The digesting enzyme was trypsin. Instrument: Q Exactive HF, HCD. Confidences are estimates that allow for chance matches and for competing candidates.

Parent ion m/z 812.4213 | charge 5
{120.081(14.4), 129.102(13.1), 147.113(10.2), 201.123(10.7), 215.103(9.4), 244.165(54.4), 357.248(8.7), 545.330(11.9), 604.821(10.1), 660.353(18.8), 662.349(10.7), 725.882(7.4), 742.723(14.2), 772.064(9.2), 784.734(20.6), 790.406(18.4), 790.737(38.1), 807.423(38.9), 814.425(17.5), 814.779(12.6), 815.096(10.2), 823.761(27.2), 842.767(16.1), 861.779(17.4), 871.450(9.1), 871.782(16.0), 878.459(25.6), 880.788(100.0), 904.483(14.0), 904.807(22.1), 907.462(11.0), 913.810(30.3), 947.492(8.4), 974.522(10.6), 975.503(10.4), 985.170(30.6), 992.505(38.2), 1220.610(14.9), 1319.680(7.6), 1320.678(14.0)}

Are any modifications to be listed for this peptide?
None.

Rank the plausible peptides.
MRLVQFQAPHLEEPHLGLESGVGGGVVDLNAFDSTLPK, high

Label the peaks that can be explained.
147.113 is y1, 244.165 is y2, 357.248 is y3, 545.330 is y5, 660.353 is y6, 807.423 is y7, 878.459 is y8, 992.505 is y9, 1220.610 is y11, 1319.680 is y12, 201.123 is b3^2+, 974.522 is b8, 604.821 is b10^2+, 725.882 is b12^2+, 790.406 is b13^2+, 907.462 is b15^2+, 742.723 is b19^3+, 790.737 is b21^3+, 823.761 is b22^3+, 842.767 is b23^3+, 861.779 is b24^3+, 1320.678 is b25^2+, 880.788 is b25^3+, 913.810 is b26^3+, 985.170 is b28^3+, 129.102 is y1-H2O, 215.103 is internal VD, 120.081 is immonium F

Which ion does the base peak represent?
m/z 880.788 = b25^3+; the first 25 residues (MRLVQFQAPHLEEPHLGLESGVGGG), charge 3+.

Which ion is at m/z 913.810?
m/z 913.810: b26^3+, the first 26 residues (MRLVQFQAPHLEEPHLGLESGVGGGV), charge 3+.